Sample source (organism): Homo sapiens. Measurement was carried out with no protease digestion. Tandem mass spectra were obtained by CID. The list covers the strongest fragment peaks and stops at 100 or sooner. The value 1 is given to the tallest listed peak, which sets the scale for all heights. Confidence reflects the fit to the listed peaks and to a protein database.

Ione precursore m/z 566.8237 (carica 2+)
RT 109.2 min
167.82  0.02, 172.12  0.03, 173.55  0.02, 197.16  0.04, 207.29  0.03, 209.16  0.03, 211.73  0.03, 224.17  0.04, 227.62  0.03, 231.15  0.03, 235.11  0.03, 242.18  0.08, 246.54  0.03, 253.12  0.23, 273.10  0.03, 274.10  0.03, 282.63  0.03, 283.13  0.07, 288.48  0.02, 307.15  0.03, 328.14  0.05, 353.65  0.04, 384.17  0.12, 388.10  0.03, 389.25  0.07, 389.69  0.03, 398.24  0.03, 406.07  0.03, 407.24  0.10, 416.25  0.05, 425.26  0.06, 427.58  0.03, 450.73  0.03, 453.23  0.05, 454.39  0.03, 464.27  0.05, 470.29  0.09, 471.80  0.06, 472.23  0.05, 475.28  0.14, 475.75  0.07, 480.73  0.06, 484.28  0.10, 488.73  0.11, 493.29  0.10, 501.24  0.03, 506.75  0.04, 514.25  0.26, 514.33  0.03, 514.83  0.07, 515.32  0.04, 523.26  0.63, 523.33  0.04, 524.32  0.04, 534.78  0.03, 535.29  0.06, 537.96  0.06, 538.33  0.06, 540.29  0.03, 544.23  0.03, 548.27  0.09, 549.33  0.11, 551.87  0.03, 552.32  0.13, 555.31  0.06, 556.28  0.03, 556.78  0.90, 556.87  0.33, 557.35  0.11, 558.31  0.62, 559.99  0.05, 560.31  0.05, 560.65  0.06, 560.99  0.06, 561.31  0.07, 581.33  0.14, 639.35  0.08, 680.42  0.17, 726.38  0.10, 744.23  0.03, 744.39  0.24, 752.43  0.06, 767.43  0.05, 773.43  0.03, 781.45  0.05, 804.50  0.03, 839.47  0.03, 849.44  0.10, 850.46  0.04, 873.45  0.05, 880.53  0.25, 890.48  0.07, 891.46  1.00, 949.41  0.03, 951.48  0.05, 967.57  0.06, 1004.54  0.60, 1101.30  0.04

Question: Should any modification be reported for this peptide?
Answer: No reportable modification.

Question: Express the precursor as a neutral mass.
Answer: It is 1131.633 Da, since (m/z − 1.00728) × 2 gives that value.

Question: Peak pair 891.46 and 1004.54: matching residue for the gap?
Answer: The two peaks differ by 113.08; this matches leucine or isoleucine (L/I), residue mass 113.08.

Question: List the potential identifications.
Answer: KIFYKTVSF - 0.99

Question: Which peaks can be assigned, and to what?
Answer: 224.17 is b2-H2O+, 235.11 is y2-H2O+, 242.18 is b2+, 253.12 is y2+, 389.25 is b3+, 453.23 is y4+, 475.28 is b8-H2O++, 484.28 is b8++, 524.32 is a4+, 535.29 is b4-NH3+, 552.32 is b4+, 558.31 is parent-NH3++, 581.33 is y5+, 680.42 is b5+, 726.38 is y6-H2O+, 744.39 is y6+, 781.45 is b6+, 873.45 is y7-H2O+, 880.53 is b7+, 891.46 is y7+, 967.57 is b8+, 1004.54 is y8+

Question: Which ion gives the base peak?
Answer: What appears at m/z 891.46 is y7+, namely the last 7 residues (FYKTVSF), charge 1+.